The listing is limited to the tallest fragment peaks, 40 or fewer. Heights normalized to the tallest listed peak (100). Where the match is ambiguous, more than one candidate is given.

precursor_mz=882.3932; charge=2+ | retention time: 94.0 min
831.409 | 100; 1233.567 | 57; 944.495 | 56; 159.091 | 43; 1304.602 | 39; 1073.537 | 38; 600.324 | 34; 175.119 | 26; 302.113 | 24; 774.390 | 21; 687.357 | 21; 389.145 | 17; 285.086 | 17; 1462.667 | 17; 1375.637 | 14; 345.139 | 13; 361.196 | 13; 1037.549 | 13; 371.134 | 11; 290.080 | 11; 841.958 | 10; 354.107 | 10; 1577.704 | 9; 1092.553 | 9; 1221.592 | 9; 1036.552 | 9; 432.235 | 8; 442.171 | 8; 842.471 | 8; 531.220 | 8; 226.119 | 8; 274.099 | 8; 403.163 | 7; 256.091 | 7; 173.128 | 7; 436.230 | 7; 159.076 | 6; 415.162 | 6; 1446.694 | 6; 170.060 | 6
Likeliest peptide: WDSAAC[Carbamidomethyl]ELGSSPAAWR [near certain, 99%]
Bonds covered: 14 of 15 | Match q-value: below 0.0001 | Species: Ruegeria pomeroyi | Measured neutral mass: 1762.772 Da | Residues whose order the peaks leave open: P12-A13
Assignments:
mz,ion
159.076,int. SA
159.091,W immonium
175.119,y1
290.080,int. C[Carbamidomethyl]E
302.113,b2
345.139,int. DSAA
361.196,y2
371.134,b3-H2O
389.145,b3
403.163,int. C[Carbamidomethyl]EL
432.235,y3
442.171,b4-H2O
531.220,b5
600.324,y5
687.357,y6
774.390,y7
831.409,y8
944.495,y9
1073.537,y10
1233.567,y11
1304.602,y12
1375.637,y13
1462.667,y14
1577.704,y15

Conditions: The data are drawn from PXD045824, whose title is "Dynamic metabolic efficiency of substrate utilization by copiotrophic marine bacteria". Organisms in this study: Alteromonas macleodii and Ruegeria pomeroyi DSS-3. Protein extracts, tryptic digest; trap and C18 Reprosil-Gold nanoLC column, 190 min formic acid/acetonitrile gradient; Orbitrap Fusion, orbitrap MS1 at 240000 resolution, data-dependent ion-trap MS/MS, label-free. Recorded for this sample: strain: DSS-3; material: cells; medium: acetate. Protein digestion was performed with trypsin. MS instrument: Orbitrap Fusion.